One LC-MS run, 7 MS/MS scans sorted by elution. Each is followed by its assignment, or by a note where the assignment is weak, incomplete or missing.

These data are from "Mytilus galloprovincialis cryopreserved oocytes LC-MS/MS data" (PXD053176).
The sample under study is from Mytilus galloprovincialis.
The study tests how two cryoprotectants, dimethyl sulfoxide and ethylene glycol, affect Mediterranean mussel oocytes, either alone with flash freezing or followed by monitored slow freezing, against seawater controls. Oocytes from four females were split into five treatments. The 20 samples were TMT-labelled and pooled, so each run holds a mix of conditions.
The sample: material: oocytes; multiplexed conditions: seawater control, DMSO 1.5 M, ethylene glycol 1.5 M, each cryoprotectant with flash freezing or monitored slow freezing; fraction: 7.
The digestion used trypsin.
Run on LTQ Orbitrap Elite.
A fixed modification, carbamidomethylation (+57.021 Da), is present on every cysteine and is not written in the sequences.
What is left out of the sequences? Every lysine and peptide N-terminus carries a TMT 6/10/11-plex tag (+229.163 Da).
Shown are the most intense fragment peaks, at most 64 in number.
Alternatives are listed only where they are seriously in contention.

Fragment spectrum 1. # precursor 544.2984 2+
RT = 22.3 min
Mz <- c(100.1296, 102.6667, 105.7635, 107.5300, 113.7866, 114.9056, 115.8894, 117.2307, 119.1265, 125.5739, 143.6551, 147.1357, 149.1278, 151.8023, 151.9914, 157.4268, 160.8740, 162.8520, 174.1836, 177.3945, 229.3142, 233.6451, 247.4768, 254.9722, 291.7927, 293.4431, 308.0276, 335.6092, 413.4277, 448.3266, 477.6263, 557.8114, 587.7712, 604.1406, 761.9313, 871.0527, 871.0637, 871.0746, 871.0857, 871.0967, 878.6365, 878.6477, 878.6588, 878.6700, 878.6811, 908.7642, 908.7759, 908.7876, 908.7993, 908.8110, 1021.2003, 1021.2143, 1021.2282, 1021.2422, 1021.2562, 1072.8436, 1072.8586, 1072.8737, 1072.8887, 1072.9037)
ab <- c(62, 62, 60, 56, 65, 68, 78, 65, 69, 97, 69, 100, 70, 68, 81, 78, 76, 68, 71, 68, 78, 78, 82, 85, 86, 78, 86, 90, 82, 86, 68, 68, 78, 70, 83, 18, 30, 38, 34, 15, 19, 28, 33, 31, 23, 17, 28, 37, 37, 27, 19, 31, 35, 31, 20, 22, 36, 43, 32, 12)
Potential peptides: no peptide assigned

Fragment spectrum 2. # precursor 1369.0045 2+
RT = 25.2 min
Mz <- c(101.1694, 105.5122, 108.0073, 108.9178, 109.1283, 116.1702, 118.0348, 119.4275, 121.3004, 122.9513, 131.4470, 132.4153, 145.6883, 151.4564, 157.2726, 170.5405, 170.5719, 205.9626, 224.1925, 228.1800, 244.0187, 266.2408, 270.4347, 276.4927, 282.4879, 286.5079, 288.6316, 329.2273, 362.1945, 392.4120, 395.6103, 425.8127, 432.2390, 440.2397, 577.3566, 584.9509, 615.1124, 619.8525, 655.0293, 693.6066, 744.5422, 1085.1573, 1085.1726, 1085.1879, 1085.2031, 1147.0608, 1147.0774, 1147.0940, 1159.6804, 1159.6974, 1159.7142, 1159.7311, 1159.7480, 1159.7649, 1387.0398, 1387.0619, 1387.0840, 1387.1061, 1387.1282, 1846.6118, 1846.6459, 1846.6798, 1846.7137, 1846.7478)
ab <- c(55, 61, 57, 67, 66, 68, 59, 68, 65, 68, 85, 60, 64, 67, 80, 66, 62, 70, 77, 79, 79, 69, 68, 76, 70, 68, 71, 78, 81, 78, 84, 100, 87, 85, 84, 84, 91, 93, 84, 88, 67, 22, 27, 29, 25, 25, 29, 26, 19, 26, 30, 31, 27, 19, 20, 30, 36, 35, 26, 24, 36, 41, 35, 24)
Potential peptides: no reliable match

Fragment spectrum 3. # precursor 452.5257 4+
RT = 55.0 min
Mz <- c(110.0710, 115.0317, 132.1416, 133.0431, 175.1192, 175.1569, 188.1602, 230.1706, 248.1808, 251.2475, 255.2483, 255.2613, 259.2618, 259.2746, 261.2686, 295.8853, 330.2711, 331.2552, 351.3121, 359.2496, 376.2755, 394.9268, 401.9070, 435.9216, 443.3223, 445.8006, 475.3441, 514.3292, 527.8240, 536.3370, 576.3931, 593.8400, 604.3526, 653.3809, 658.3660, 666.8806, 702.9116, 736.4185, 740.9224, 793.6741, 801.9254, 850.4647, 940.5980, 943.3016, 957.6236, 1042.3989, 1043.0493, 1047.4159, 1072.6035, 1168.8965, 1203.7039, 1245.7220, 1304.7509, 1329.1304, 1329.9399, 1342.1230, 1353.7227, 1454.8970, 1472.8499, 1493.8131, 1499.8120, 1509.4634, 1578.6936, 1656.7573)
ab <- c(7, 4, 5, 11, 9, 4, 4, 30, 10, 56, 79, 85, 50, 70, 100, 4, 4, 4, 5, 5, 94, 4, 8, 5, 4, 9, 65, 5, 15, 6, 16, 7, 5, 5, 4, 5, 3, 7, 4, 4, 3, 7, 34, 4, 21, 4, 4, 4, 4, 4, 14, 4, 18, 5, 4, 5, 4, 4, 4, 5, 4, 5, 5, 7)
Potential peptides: {"KRVDNCTVK": "tentative, 60%"}
Identified fragments: 376.2755 y1 | 475.3441 y2 | 576.3931 y3 | 736.4185 y4 | 850.4647 y5 | 957.6236 b4 | 536.3370 b5^2+ | 666.8806 b7^2+ | 359.2496 y1-NH3 | 940.5980 b4-NH3 | 527.8240 b5-NH3^2+ | 658.3660 b7-NH3^2+ | 133.0431 C(cam) immonium | 230.1706 whole tag

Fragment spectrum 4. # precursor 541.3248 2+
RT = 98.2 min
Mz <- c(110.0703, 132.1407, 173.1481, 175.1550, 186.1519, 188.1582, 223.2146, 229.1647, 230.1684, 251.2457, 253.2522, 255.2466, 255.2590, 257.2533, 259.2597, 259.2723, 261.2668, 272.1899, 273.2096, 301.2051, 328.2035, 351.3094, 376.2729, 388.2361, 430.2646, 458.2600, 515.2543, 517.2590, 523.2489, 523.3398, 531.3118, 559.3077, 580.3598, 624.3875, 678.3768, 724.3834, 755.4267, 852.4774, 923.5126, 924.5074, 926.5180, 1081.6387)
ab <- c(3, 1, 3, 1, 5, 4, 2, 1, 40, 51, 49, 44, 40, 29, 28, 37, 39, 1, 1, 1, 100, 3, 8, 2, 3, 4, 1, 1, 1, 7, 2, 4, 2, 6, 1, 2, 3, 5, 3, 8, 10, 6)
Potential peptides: no reliable match

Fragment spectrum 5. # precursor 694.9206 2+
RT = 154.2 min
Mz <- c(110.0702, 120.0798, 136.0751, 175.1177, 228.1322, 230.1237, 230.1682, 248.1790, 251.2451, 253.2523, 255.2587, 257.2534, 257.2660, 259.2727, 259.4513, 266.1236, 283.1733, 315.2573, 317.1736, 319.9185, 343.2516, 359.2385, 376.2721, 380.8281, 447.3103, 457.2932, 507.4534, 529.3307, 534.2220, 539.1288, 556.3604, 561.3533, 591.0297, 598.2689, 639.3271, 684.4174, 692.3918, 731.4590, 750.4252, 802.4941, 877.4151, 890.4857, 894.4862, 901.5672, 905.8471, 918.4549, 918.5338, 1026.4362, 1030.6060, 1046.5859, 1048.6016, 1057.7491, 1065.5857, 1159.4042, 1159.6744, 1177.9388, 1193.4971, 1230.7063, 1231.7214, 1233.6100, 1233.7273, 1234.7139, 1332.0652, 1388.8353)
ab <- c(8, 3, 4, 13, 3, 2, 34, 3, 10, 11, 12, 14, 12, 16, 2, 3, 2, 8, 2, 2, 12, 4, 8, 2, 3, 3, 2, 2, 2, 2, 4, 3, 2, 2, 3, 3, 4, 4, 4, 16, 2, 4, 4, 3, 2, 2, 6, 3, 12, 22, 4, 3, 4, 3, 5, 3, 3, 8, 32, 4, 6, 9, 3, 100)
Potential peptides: {"IQFLAVEIAR": "fairly confident, 90%"}
Share of listed intensity explained: 48%
Cleavages seen: 7 of 9
Protein: Polysaccharide biosynthesis domain-containing protein (MGAL_10B032283, A0A8B6C9K9)
Identified fragments: 175.1177 y1 | 359.2385 y3 | 918.5338 y8 | 1046.5859 y9 | 343.2516 b1 | 731.4590 b4 | 802.4941 b5 | 901.5672 b6 | 1030.6060 b7 | 315.2573 a1 | 1388.8353 parent | 120.0798 F immonium | 230.1682 whole tag

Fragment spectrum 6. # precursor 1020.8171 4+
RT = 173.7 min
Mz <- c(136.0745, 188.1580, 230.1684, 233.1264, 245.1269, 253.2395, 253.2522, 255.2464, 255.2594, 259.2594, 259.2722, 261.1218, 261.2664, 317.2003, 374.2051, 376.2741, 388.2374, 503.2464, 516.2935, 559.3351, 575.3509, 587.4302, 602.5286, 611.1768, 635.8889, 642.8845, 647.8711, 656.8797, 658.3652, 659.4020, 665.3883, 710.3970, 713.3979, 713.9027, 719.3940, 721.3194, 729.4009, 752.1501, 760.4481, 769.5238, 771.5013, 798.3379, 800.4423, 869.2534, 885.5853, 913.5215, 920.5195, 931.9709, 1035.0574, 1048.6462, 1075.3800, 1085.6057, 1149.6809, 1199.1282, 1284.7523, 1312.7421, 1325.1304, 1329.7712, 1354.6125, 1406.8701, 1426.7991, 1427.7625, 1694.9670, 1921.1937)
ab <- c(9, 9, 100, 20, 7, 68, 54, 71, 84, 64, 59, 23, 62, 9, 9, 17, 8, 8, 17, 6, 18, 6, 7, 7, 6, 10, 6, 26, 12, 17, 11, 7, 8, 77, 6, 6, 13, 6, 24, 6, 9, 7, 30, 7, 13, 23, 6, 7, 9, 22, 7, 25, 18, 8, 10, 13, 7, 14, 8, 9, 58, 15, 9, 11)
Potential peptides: {"ASQQLNFKILYHQVATEIPQYYLINNRK": "tentative, 60%"}
Identified fragments: 376.2741 y1 | 760.4481 y4 | 1149.6809 y7 | 575.3509 y7^2+ | 1312.7421 y8 | 656.8797 y8^2+ | 388.2374 b2 | 516.2935 b3 | 710.3970 b14^3+ | 136.0745 Y immonium | 230.1684 whole tag

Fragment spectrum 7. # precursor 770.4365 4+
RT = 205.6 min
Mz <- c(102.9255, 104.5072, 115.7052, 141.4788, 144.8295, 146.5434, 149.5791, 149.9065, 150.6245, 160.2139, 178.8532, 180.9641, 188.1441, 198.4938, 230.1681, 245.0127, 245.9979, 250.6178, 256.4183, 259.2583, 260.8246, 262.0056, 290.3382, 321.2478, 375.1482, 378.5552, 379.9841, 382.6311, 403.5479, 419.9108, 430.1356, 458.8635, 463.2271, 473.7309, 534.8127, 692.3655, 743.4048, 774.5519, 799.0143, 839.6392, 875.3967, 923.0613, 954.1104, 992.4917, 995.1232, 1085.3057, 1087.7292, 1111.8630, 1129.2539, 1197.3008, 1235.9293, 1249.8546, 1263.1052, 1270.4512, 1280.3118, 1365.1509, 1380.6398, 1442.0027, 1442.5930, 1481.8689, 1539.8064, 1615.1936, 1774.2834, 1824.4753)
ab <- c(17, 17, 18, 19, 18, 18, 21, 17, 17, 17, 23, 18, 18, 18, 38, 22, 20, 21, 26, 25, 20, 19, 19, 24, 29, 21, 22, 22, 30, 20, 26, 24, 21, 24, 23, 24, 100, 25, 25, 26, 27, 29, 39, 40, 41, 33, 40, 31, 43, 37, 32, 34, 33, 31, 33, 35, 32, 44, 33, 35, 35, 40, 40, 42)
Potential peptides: none found